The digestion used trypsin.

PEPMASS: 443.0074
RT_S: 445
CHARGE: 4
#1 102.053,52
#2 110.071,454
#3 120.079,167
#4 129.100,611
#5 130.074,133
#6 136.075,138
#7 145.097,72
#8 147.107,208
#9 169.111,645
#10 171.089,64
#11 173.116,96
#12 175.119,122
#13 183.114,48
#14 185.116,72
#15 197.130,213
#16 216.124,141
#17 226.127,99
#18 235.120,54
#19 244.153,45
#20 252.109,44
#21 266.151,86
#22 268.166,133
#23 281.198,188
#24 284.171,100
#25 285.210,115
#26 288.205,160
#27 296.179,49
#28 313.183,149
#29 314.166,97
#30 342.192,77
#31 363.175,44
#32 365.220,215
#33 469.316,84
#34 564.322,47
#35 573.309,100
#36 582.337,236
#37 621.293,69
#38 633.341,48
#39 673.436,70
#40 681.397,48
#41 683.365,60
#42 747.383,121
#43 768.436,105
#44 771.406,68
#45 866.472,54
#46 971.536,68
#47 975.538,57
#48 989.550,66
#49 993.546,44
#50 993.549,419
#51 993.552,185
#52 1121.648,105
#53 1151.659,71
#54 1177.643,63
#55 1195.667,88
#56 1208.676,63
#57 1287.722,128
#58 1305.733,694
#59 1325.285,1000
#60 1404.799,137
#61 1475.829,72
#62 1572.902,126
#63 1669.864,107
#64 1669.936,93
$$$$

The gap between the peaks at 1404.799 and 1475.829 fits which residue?
The gap equals 71.030 and corresponds to alanine (A), which has a residue mass of 71.037.

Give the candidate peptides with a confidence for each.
{"VPPAVPSKPQSVGLQHK": "99%"}

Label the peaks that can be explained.
110.071 -> immonium H, 197.130 -> b2, 266.151 -> int. PPA, 268.166 -> int. PAV, 284.171 -> y2, 365.220 -> b4, 582.337 -> y5, 681.397 -> y6, 768.436 -> y7, 975.538 -> y9-H2O, 993.546 -> y9, 1121.648 -> y10, 1208.676 -> y11, 1287.722 -> y12-H2O, 1305.733 -> y12, 1404.799 -> y13, 1475.829 -> y14, 1572.902 -> y15, 1669.936 -> y16

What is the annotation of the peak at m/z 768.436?
Assignment for m/z 768.436: y7, i.e. the last 7 residues (SVGLQHK), charge 1+.

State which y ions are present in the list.
y2, y5, y6, y7, y9, y10, y11, y12, y13, y14, y15 and y16.

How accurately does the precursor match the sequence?
By calculation the m/z is 443.0072, which means an error of +0.5 ppm.

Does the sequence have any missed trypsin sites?
The peptide contains none.